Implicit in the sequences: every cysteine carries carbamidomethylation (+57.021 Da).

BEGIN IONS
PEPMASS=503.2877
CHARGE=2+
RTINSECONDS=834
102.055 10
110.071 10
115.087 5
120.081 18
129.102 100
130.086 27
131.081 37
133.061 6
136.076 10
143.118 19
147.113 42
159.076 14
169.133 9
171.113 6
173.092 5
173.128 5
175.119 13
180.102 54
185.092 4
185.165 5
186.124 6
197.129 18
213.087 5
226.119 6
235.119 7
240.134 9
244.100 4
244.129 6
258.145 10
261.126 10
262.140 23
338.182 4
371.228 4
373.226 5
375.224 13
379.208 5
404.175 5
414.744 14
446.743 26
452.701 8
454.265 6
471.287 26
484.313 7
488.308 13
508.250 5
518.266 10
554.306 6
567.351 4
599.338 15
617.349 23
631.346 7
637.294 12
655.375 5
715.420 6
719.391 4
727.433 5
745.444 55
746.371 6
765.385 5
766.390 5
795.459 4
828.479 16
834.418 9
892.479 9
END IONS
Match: LM[+15.9949]KEILDK
Estimated probability: 0.99
Runners-up: none
Mods: oxidation on M2
Calculated monoisotopic mass: 1004.5576 Da
Intensity explained: 58%
Bond coverage: 7 of 7
Fragment assignments:
ion	m/z
y1	147.11
y2	262.14
y3	375.22
y4	488.31
y5	617.35
y6	745.44
y6^2	373.23
y7	892.48
y7^2	446.74
b2	261.13
b4	518.27
b5	631.35
y1-H2O	129.10
y1-NH3	130.09
y2-H2O	244.13
y5-H2O	599.34
y6-H2O	727.43
y7-CH4SO	828.48
y7-CH4SO^2	414.74
b2-CH4SO	197.13
b4-CH4SO	454.27
b5-CH4SO	567.35
b7-CH4SO	795.46
prec-CH4SO^2	471.29
int KEI	371.23
int KEIL	484.31
E immonium	102.06
Probable co-eluting peptide: SAETEKEM[+15.9949]ATM[+15.9949]KEEFGR (4+, m/z 502.23): b2 159.08, y1 175.12, y3 379.21, y4 508.25, y5 637.29, y6 765.39

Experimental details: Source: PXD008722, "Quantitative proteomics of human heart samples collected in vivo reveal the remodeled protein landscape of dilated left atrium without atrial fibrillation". Biological source: Homo sapiens. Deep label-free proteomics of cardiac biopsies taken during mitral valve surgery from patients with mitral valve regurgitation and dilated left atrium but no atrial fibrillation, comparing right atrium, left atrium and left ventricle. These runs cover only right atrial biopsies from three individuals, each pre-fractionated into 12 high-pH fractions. Sample details: material: right atrium biopsy; clinical group: mitral valve regurgitation; fraction: 10. Peptides were produced with trypsin as the protease. Instrument: Q Exactive, HCD.